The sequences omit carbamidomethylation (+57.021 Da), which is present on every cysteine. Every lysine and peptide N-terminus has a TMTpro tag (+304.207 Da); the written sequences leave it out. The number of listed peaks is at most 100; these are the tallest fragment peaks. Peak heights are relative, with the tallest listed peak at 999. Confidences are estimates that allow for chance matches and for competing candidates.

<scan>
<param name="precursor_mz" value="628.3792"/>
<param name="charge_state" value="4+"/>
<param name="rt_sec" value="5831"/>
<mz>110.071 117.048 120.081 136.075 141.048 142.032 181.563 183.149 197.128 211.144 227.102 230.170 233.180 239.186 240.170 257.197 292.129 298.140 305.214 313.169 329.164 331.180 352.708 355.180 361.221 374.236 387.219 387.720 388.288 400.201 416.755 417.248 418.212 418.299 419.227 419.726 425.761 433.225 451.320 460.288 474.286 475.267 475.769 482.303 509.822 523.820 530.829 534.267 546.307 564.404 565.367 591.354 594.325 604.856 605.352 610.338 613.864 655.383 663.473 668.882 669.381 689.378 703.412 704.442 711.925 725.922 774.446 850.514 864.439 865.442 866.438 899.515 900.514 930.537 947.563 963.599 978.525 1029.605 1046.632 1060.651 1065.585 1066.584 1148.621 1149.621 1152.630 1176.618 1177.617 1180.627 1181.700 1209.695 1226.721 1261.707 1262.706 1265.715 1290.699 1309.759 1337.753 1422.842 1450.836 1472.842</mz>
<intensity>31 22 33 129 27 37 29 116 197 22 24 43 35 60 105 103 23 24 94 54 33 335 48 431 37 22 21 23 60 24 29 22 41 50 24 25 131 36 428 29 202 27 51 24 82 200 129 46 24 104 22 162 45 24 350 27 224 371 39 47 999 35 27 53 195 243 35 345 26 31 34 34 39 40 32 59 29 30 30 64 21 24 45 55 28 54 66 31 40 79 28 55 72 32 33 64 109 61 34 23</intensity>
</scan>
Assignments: nothing assigned
Peptide: no reliable match

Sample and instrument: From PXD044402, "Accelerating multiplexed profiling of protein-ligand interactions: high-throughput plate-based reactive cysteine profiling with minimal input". The sample material stems from Homo sapiens. HEK293T lysate (10–20 µg) treated with compounds (50 µM, 1 h), DBIA probe labelling, SP3 one-pot digestion (Lys-C/trypsin), TMT 18-plex labelling, streptavidin enrichment of probe-labelled cysteine peptides, fractionation, Orbitrap Eclipse LC-MS/MS. Sample conditions: strain: HEK293T; material: cell lysate; extract: DBIA-labelled cysteine peptides, streptavidin enrichment. Protease for the digest: trypsin. Acquired on Orbitrap Eclipse with HCD.